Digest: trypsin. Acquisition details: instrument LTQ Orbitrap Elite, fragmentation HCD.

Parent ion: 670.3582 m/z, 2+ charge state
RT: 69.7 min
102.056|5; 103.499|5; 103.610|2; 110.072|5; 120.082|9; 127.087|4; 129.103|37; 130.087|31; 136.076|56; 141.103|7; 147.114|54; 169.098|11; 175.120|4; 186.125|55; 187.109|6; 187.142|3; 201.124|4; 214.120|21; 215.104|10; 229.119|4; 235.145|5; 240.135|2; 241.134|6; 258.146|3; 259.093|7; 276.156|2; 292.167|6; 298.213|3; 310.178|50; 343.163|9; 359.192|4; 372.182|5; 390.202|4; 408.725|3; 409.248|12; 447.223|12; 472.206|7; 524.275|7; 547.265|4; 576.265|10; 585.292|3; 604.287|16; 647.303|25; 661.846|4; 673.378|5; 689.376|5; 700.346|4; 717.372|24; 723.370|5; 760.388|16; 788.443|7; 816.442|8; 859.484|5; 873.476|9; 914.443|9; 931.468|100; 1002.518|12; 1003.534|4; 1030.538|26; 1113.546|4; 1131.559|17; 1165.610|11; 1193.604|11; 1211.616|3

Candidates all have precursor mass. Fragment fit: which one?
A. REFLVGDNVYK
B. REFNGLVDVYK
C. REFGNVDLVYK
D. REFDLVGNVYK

The answer is REFNGLVDVYK, option B.

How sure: very strong, 99%
Ions assigned:
- 102.06: Imm-E
- 120.08: Imm-F
- 129.10: y1-H2O
- 130.09: y1-NH3
- 136.08: Imm-Y
- 147.11: y1
- 187.11: int(VD-CO)
- 215.10: int(VD)
- 292.17: y2-H2O
- 310.18: y2
- 359.19: b6 2+
- 408.73: b7 2+
- 409.25: y3
- 524.28: y4
- 547.27: b4
- 604.29: b5
- 661.85: prec-NH3 2+
- 689.38: a6
- 700.35: b6-NH3
- 717.37: b6
- 788.44: a7
- 816.44: b7
- 914.44: b8-NH3
- 931.47: b8
- 1030.54: b9
- 1165.61: a10
- 1193.60: b10